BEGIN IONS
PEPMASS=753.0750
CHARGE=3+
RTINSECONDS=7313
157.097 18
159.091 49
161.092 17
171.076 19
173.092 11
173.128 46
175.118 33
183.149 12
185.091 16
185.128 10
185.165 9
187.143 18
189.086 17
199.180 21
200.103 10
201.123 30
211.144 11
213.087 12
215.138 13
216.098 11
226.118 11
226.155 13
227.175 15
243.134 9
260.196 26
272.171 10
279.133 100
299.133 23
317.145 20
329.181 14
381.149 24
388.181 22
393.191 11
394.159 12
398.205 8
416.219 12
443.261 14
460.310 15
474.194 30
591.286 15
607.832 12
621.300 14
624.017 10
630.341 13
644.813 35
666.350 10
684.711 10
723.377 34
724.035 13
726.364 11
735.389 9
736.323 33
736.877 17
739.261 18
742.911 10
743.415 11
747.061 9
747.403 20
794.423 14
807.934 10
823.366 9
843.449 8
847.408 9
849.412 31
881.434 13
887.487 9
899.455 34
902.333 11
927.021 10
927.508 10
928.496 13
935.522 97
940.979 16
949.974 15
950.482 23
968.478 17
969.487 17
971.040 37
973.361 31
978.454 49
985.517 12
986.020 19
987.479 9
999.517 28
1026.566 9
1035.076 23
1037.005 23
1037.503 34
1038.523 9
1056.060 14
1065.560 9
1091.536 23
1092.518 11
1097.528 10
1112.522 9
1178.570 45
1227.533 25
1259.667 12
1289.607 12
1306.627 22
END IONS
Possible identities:
#1 STQAPLIIRPDSGNPLDTVLK with a sodium ion in place of a proton (+21.982 Da); the site is not settled, 0.40
Measured neutral mass: 2256.203 Da
Peak assignments: 161.092 [a2]; 171.076 [b2-H2O]; 189.086 [b2]; 260.196 [y2]; 299.133 [b3-H2O]; 317.145 [b3]; 388.181 [b4]; 398.205 [int TQAP]; 460.310 [y4]; 607.832 [b11 2+]; 736.877 [b14 2+]; 747.403 [precursor-NH3 3+]; 899.455 [b17 2+]; 935.522 [y17 2+]; 940.979 [b18-H2O 2+]; 949.974 [b18 2+]; 950.482 [b18 2+ isotope]; 971.040 [y18 2+]; 999.517 [b19 2+]; 1035.076 [y19 2+]; 1056.060 [b20 2+]

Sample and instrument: The study covers Homo sapiens and Mus musculus. Enzyme: trypsin. Mass spectrometer used: Q Exactive.